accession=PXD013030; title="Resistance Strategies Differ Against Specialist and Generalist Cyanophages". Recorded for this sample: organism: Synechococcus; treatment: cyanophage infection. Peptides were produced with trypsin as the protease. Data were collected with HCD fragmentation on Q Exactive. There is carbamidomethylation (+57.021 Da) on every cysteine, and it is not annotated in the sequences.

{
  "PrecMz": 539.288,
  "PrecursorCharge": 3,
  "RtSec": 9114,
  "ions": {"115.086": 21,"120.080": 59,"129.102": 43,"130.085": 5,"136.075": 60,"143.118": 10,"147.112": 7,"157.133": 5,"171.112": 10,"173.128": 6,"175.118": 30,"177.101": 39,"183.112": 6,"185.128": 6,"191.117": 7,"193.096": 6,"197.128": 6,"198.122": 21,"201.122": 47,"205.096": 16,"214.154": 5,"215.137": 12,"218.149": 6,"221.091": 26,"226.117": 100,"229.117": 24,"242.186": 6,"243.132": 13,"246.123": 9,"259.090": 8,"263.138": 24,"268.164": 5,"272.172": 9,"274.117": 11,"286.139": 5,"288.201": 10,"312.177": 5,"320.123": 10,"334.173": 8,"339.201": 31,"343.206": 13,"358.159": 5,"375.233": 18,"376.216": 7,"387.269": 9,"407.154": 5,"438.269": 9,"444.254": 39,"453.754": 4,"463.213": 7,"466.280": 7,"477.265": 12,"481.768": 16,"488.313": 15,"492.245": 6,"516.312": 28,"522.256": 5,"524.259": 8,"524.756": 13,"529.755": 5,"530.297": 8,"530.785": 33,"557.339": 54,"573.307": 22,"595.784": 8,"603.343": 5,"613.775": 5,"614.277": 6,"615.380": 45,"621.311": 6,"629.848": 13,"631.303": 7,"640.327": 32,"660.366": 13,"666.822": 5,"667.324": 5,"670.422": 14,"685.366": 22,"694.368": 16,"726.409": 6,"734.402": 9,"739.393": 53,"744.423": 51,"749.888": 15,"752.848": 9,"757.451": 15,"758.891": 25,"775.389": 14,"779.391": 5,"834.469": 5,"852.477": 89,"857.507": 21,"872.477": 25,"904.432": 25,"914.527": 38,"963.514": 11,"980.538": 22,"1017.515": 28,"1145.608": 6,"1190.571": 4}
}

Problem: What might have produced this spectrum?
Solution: VEEIKLEN[Deamidated]GDISLR, 99%

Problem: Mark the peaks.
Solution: 175.118 -> y1 | 201.122 -> a2 | 229.117 -> b2 | 286.139 -> internal GDI | 288.201 -> y2 | 358.159 -> b3 | 375.233 -> y3 | 488.313 -> y4 | 573.307 -> y10²⁺ | 603.343 -> y5 | 621.311 -> b11²⁺ | 629.848 -> y11²⁺ | 660.366 -> y6 | 685.366 -> y12-H2O²⁺ | 694.368 -> y12²⁺ | 749.888 -> y13-H2O²⁺ | 758.891 -> y13²⁺ | 775.389 -> y7 | 904.432 -> y8 | 1017.515 -> y9 | 1145.608 -> y10

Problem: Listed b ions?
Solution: b2, b3 and b11.